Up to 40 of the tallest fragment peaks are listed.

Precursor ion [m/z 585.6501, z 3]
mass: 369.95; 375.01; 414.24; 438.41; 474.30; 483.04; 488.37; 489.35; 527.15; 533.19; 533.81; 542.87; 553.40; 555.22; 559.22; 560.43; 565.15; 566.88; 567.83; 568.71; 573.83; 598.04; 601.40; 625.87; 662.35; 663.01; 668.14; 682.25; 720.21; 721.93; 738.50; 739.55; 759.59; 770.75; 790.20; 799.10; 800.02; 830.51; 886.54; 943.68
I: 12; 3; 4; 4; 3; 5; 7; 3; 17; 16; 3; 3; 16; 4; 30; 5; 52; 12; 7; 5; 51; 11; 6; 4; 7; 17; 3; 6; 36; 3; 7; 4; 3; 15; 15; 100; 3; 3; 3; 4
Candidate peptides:
* GTGTDEETLIHIIVTR [0.99]
PTMs: none | Calculated monoisotopic mass: 1753.9210 Da | Precursor mass error: +4.2 ppm | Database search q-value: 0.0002 | Measured neutral mass: 1753.928 Da
What each peak is: 369.95 -> y6++; 414.24 -> b5-H2O; 483.04 -> y8++; 488.37 -> y4; 489.35 -> y4 iso1; 527.15 -> y14-H2O+++; 566.88 -> y15+++; 598.04 -> y10++; 601.40 -> y5; 720.21 -> y12++; 738.50 -> y6; 739.55 -> y6 iso1; 770.75 -> y13++; 790.20 -> y14-H2O++; 799.10 -> y14++

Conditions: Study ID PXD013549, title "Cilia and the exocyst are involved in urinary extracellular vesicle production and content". The sample was sourced from Canis lupus familiaris. Recorded for this sample: strain: MDCK; material: extracellular vesicles from conditioned medium; medium: MEM with 5% exosome-depleted FBS; extract: ultracentrifugation pellet, tryptic digest. Proteins were proteolysed with trypsin. Instrument of acquisition: LTQ Orbitrap Elite. Fragment masses are of low resolution, good to about 0.5 m/z.